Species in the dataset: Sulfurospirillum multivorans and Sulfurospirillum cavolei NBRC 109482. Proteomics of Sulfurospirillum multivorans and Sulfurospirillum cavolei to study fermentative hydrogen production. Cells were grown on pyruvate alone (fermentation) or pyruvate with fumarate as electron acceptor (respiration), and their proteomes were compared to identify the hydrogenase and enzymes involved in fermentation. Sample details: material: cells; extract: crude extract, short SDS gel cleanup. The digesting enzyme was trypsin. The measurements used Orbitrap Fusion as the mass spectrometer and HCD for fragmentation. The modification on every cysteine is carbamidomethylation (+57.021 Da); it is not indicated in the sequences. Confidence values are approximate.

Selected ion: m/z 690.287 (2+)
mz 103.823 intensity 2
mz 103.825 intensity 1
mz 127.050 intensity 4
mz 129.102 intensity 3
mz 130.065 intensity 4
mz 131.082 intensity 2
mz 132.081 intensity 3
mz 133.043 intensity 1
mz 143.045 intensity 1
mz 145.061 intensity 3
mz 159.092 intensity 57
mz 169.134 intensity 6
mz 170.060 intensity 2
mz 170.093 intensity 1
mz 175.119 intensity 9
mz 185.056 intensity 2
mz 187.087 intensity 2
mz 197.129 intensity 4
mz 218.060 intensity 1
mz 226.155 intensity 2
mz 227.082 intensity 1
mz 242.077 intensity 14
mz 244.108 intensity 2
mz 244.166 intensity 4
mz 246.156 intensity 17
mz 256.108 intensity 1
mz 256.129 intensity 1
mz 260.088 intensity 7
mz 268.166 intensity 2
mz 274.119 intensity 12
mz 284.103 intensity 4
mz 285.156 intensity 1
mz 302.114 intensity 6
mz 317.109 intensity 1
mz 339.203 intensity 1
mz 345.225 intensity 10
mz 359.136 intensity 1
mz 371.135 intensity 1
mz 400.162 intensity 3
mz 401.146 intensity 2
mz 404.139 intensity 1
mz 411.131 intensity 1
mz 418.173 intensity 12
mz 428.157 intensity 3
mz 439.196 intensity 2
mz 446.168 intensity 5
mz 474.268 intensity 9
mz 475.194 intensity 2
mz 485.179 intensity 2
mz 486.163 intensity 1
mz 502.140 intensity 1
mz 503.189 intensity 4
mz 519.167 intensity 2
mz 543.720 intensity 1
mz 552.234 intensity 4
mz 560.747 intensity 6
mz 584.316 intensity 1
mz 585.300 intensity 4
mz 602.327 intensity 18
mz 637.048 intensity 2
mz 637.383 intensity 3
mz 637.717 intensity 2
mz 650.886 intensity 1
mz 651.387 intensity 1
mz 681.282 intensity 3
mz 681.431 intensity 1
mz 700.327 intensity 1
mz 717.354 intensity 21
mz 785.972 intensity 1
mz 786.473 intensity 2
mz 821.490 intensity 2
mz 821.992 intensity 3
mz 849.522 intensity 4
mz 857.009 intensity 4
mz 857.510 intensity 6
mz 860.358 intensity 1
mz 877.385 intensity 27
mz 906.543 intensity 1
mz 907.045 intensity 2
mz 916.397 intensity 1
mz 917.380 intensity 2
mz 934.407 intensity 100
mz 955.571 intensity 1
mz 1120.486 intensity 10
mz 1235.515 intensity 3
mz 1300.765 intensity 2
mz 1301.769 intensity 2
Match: GSDWGCDQEVAR
Confidence in the match: almost certain
Calculated mass: 1378.5572 Da
Bond coverage: 10 of 11
Source protein: Fumarate reductase flavoprotein subunit (frdA, A0AA86AJI6)
Residues: 76-87
Residues whose order the peaks leave open: G1-S2
Annotation: y1+ 175.119, y2+ 246.156, y3+ 345.225, y4+ 474.268, y5+ 602.327, y6+ 717.354, y7+ 877.385, y7++ 439.196, y8+ 934.407, y9+ 1120.486, y9++ 560.747, y10+ 1235.515, b2+ 145.061, b3+ 260.088, b4+ 446.168, b5+ 503.189, y5-H2O+ 584.316, y5-NH3+ 585.300, y6-NH3+ 700.327, y7-NH3+ 860.358, y8-H2O+ 916.397, y8-NH3+ 917.380, y9-NH3++ 552.234, b2-H2O+ 127.050, b3-H2O+ 242.077, b4-H2O+ 428.157, b5-H2O+ 485.179, a4+ 418.173, a5+ 475.194, precursor-H2O++ 681.282, internal GC 218.060, internal WG 244.108, internal DW-CO 274.119, internal DW 302.114, internal DWG 359.136, internal WGC 404.139, internal DWGC 519.167, immonium C(cam) 133.043, immonium W 159.092
Likely also present: SAPVAAAAKPEPKPAPVVAAPK, charge 3, m/z 689.74; its peaks: y2+ 244.166, b3+ 256.129, y7+ 681.431, y9+ 849.522, y13+ 1300.765